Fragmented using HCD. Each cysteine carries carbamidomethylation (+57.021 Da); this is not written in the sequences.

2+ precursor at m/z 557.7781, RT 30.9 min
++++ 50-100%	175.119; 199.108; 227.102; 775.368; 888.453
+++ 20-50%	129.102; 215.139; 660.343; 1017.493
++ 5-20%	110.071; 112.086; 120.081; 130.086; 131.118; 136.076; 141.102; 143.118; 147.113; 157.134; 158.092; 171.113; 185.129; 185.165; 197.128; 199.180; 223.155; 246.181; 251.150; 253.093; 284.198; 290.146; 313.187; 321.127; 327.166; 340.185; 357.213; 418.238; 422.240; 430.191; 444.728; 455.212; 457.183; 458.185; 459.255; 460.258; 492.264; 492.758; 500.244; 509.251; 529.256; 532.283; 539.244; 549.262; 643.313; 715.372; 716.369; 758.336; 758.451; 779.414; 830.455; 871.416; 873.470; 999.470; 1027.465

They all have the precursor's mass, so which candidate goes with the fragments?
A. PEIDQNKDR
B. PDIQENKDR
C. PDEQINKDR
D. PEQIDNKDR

(A)
Matched b and y ions per candidate: 13 for A, 6 for B, 6 for C and 9 for D.

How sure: confident, 99%
Fragment annotation:
- 112.086: R-NH3 immonium
- 158.092: y1-NH3+
- 175.119: y1+
- 199.108: a2+
- 227.102: b2+
- 290.146: y2+
- 340.185: b3+
- 418.238: y3+
- 444.728: y7++
- 455.212: b4+
- 500.244: y8-H2O++
- 509.251: y8++
- 532.283: y4+
- 549.262: precursor-NH3++
- 643.313: y5-NH3+
- 660.343: y5+
- 758.336: y6-NH3+
- 775.368: y6+
- 888.453: y7+
- 1017.493: y8+